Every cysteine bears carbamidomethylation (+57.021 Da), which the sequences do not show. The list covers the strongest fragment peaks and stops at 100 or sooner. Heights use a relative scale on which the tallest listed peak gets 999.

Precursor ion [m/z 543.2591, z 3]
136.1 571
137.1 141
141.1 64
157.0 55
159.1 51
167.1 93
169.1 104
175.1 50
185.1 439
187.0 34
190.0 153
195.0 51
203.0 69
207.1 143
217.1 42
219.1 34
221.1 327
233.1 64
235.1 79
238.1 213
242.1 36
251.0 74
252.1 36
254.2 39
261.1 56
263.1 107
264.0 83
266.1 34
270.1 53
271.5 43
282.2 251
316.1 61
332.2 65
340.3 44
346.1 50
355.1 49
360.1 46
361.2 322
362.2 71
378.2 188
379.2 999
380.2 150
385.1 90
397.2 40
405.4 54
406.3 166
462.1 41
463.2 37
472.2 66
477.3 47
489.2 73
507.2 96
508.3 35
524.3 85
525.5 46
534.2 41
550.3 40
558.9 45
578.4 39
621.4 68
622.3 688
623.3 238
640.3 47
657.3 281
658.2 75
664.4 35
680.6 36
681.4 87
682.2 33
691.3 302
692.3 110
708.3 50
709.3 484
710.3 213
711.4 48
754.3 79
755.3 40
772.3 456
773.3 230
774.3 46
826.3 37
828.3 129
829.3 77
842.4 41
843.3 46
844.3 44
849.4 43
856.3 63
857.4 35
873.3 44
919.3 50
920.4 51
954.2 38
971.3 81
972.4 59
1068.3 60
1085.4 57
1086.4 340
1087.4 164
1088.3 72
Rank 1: AR[Label:13C(6)15N(4)]PATDSFDDYPPR[Label:13C(6)15N(4)] (firm)
Modified residues: a heavy SILAC label on R2 and a heavy SILAC label on R14
Elemental formula: C58[13C]12H102N12[15N]8O24
Mass error: +0.8 ppm
Explained intensity: 67%
Backbone bonds with an ion: 11 of 13
Observed mass: 1626.755 Da
Residues the ladder does not order: A1-R2, P3-A4
Fragment matches:
136.1,imm. Y
167.1,y(1)-H2O
185.1,y(1)
190.0,y(3)^2+
221.1,b(2)-NH3
238.1,b(2)
282.2,y(2)
355.1,b(7)^2+
361.2,y(3)-H2O
379.2,y(3)
380.2,y(3) isotope
406.3,b(4)
489.2,b(5)-H2O
507.2,b(5)
508.3,b(5) isotope
524.3,y(4)-H2O
622.3,b(6)
623.3,b(6) isotope
657.3,y(5)
658.2,y(5) isotope
691.3,b(7)-H2O
692.3,b(7)-H2O isotope
709.3,b(7)
710.3,b(7) isotope
754.3,y(6)-H2O
772.3,y(6)
773.3,y(6) isotope
856.3,b(8)
857.4,b(8) isotope
919.3,y(7)
971.3,b(9)
972.4,b(9) isotope
1086.4,b(10)
1087.4,b(10) isotope

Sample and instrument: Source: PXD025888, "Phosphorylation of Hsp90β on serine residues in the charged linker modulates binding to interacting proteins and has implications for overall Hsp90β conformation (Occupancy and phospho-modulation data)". Taxon: Homo sapiens. The spectra were recorded on Orbitrap Fusion. Fragment tolerance: 0.5 m/z.